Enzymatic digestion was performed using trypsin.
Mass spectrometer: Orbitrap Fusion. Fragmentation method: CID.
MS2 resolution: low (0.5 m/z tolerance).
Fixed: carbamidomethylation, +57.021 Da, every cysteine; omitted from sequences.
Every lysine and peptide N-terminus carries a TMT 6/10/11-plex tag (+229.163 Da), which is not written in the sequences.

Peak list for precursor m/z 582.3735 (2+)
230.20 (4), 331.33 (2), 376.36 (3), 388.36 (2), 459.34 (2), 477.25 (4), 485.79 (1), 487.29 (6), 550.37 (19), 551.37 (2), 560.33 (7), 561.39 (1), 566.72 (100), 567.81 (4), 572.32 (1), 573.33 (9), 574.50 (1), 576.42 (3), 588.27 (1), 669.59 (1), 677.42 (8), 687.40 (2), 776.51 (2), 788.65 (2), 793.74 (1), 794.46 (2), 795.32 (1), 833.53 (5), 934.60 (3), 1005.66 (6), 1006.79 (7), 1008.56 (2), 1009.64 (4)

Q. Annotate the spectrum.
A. 376.36 y1+ +K, 477.25 y2+ +T, 576.42 y3+ +V, 677.42 y4+ +T, 833.53 y6+ +GV, 331.33 b1+ +T, 388.36 b2+ +G, 487.29 b3+ +V, 687.40 b5+ +TV, 560.33 a4+, 573.33 parent-H2O++

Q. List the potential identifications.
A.
  TGVTVTK, probability 99%

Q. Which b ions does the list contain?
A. b1, b2, b3 and b5.

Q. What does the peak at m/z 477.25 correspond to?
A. Assignment for m/z 477.25: y2+, i.e. the last 2 residues (TK), charge 1+.